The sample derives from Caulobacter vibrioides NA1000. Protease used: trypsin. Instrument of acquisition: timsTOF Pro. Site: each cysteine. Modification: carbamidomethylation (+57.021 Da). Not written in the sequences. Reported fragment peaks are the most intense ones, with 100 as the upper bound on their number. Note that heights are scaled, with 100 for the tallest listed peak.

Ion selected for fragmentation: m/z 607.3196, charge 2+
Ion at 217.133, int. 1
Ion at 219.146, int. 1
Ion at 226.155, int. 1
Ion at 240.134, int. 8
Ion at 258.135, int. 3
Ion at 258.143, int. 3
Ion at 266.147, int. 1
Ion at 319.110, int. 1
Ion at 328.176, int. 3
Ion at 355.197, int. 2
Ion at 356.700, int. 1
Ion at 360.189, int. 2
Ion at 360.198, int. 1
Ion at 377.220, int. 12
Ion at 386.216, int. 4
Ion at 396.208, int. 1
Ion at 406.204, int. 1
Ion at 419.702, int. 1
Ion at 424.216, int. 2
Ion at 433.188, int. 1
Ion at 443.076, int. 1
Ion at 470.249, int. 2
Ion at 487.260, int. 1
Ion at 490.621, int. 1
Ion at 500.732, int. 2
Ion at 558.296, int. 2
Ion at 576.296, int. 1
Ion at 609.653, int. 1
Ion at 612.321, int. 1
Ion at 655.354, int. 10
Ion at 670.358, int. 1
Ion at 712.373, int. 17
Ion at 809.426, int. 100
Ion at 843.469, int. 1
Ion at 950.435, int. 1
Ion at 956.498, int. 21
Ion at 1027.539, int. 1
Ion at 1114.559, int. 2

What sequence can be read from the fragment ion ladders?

Precursor m/z 607.3196 at 2+ works out to 1212.625 Da neutral mass.

y fragments, read from the C-terminus, starting with one water and one proton (19.018):
y 386.216: +367.198 = a gap that this step does not resolve
y 487.260: +101.044 = T
y 558.296: +71.036 = A
y 655.354: +97.058 = P
y 712.373: +57.019 = G
y 809.426: +97.053 = P
y 956.498: +147.072 = F
y 1027.539: +71.041 = A
y 1114.559: +87.020 = S
Whole peptide (MH+) minus the last y ion: 99.07 = V

Partial sequence: VSAFPGPAT(367.198 Da).

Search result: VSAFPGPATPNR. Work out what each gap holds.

367.198 = PNR (calculated 367.197)
Peptide mass: 1212.625 Da (calculated).

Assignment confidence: very high, 99%
Interpreted peaks:
386.216 → y3
487.260 → y4
558.296 → y5
655.354 → y6
328.176 → y6++
712.373 → y7
809.426 → y8
956.498 → y9
1027.539 → y10
1114.559 → y11
258.143 → b3
396.208 → y8-H2O++
240.134 → b3-H2O
424.216 → int. PGPAT